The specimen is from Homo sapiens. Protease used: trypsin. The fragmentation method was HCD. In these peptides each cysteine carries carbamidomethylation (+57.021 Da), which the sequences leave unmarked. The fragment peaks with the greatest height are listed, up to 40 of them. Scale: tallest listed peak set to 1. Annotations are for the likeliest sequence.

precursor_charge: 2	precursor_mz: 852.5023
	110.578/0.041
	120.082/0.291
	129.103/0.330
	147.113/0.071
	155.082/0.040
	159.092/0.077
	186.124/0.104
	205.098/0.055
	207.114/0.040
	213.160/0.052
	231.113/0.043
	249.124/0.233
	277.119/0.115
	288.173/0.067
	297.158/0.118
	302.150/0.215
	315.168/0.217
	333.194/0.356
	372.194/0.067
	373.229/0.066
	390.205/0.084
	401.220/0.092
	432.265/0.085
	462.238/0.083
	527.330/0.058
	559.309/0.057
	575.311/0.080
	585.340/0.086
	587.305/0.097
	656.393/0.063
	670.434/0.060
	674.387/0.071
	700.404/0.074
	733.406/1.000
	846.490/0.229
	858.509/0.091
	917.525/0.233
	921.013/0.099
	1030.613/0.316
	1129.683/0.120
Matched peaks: y_1+ +K (147.113) | y_2+ +W (333.194) | y_3+ +V (432.265) | y_6+ +PGF (733.406) | y_7+ +L (846.490) | y_8+ +A (917.525) | y_9+ +L (1030.613) | y_10+ +V (1129.683) | b_2+ +GK (186.124) | b_3+ +E (315.168) | b_4+ +F (462.238) | b_6+ +LV (674.387) | b_8+ +LA (858.509) | y_1-H2O+ (129.103) | b_3-H2O+ (297.158) | int(PG) (155.082) | int(GF) (205.098) | int(LV) (213.160) | int(EF-CO) (249.124) | int(EF) (277.119) | int(PGF) (302.150) | int(EFL-H2O) (372.194) | int(EFL) (390.205) | int(PGFV) (401.220) | imm F (120.082) | imm W (159.092)
Rank 1: GKEFLVLALPGFVWK
Conf.: confident
Chemical formula: C86H130N18O18
Protein: E3 ubiquitin-protein ligase HECTD3 (HECTD3, Q5T447)
Measured neutral mass: 1702.990 Da
Order not fixed by the main ion series: G1-K2, P10-F12